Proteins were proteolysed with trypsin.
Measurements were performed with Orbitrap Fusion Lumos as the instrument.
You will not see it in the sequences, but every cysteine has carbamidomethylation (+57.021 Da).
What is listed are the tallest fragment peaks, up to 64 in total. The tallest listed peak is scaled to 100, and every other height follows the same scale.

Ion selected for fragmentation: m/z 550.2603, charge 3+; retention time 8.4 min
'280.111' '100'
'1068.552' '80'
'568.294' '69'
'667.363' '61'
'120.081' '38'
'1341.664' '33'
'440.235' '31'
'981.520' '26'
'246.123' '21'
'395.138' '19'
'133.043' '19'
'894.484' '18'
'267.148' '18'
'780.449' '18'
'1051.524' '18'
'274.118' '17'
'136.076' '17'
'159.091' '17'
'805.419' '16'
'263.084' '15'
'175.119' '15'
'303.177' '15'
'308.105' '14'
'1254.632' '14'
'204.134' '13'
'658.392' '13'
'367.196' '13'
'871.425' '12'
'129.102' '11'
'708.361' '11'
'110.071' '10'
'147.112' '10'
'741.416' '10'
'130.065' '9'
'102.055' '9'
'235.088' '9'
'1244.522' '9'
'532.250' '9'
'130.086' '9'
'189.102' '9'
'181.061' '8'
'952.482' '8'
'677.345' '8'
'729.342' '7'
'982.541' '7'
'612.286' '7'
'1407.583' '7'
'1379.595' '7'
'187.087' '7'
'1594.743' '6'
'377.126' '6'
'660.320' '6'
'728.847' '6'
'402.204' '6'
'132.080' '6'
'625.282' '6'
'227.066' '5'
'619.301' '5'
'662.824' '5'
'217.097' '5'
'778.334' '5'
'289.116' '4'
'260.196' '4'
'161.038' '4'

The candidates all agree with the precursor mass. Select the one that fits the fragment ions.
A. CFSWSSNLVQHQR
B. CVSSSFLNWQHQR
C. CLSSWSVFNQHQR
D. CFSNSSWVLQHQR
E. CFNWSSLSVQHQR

Final answer: A, CFSWSSNLVQHQR.

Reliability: very strong
What each peak is:
280.111: a(2)
1068.552: y(9)
568.294: y(4)
667.363: y(5)
120.081: imm(F)
1341.664: y(11)
440.235: y(3)
981.520: y(8)
246.123: int SW-CO
395.138: b(3)
133.043: a(1)
894.484: y(7)
780.449: y(6)
1051.524: y(9)-NH3
274.118: int SW
159.091: imm(W)
175.119: y(1)
303.177: y(2)
308.105: b(2)
1254.632: y(10)
110.071: imm(H)
377.126: b(3)-H2O
619.301: y(10)-NH3^2
662.824: y(11)-NH3^2
289.116: int SSN